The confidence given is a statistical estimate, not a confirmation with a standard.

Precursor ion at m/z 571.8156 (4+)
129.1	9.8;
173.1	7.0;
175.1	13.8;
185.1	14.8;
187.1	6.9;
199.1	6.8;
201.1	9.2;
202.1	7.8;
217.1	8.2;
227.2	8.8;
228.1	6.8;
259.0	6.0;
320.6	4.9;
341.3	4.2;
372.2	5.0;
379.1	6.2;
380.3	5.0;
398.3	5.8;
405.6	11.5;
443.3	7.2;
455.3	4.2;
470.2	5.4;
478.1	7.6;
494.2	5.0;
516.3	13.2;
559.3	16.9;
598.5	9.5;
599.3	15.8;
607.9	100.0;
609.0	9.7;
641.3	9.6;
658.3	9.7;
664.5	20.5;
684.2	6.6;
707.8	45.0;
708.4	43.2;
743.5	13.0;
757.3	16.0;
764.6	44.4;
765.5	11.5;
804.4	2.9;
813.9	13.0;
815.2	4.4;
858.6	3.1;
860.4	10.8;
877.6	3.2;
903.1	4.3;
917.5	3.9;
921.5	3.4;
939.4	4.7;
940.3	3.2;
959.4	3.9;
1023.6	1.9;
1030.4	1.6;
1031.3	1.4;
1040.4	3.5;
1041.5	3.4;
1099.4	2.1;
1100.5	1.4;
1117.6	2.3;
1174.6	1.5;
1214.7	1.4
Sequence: NSGLASQVISLPPFQVDLSRR [50%]; or NSGLASQVISIPPFQVDLSRR [50%]
Mass alone cannot separate the I and L versions.
Observed mass: 2283.233 Da
Peaks accounted for (top candidate):
ion	m/z
y10 2+	607.9
y12 2+	707.8
y13 2+	764.6
y11 2+	664.5
y9 2+	559.3
b8	757.3
b2-NH3	185.1
y1	175.1
y14 2+	813.9
y10 3+	405.6
b7	658.3
b7-NH3	641.3
b5	443.3
b3	259.0
b10-H2O 2+	470.2
b4	372.2
b10-H2O	939.4
y16 2+	921.5
b17 2+	877.6
b10-H2O 13C	940.3
y9	1117.6
y10	1214.7

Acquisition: Protein digestion was performed with trypsin. Spectra were acquired by HCD fragmentation; the instrument was Orbitrap Fusion. Fragments were measured at unit resolution, so match them within 0.5 m/z.